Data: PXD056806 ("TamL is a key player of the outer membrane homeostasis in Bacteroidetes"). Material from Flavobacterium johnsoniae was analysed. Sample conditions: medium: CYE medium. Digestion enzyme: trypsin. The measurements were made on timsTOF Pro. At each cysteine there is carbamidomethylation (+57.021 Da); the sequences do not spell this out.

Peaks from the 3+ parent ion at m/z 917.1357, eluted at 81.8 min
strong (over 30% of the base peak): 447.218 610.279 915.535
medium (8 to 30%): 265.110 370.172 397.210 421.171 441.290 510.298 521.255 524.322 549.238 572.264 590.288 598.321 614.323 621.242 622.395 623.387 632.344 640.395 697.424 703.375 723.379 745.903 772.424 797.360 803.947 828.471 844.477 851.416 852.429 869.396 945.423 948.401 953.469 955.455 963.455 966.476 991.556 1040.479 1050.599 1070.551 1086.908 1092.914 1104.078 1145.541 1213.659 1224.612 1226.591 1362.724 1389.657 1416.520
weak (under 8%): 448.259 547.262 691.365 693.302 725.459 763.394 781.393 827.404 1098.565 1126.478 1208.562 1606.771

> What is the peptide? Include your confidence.
VLINTVGFAPNSFFVYEQLYDANK, 0.99

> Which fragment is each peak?
370.172 (internal-APNS); 421.171 (internal-YEQ); 447.218 (y4); 572.264 (y9 2+); 610.279 (y5); 622.395 (b6-H2O); 623.387 (b6-NH3); 640.395 (b6); 697.424 (b7); 723.379 (y6); 844.477 (b8); 851.416 (y7); 869.396 (y14 2+); 915.535 (b9); 953.469 (y16 2+); 963.455 (y8-NH3); 1126.478 (y9-NH3); 1213.659 (b12); 1224.612 (y10-H2O); 1389.657 (y11); 1606.771 (y13-NH3)

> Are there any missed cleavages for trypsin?
It has none.

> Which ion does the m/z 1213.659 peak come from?
m/z 1213.659 represents b12, namely the first 12 residues (VLINTVGFAPNS), charge 1+.

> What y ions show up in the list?
y4, y5, y6, y7, y9, y11, y14 and y16.

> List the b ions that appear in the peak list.
b6, b7, b8, b9 and b12.